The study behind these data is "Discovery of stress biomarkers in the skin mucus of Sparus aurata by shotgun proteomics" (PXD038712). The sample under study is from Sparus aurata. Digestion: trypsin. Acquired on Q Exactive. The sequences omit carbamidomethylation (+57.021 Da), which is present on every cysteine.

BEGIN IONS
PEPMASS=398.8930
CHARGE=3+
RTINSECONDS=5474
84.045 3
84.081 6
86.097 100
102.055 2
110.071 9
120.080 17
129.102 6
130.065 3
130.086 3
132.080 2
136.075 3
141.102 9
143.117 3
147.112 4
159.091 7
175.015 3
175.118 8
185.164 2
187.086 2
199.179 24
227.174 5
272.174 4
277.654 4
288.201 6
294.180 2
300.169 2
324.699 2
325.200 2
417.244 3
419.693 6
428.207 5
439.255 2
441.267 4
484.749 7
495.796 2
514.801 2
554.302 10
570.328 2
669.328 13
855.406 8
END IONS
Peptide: IILWDHELR
Match probability: 0.99
Also possible: none in contention
Modified residues: none; Chemical formula: C56H87N15O14; Monoisotopic mass: 1193.6557 Da; Mass error: +1.2 ppm; Matched intensity: 74%; Bond coverage: 7 of 8; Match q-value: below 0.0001; Source protein: Echinoderm microtubule-associated protein-like 4 (LOC115597163, A0A671XXX1); Protein positions: 555-563; Taxon: Sparus aurata; Order not fixed by the main ion series: none
Peak identities:
y1	175.12
y2	288.20
y3	417.24
y4	554.30
y4++	277.65
y5	669.33
y6	855.41
y6++	428.21
y7++	484.75
b2	227.17
y6-NH3++	419.69
a2	199.18
int LW-CO	272.17
int LW	300.17
imm(E-H2O)	84.05
imm(L/I)	86.10
imm(E)	102.06
imm(H)	110.07
imm(W)	159.09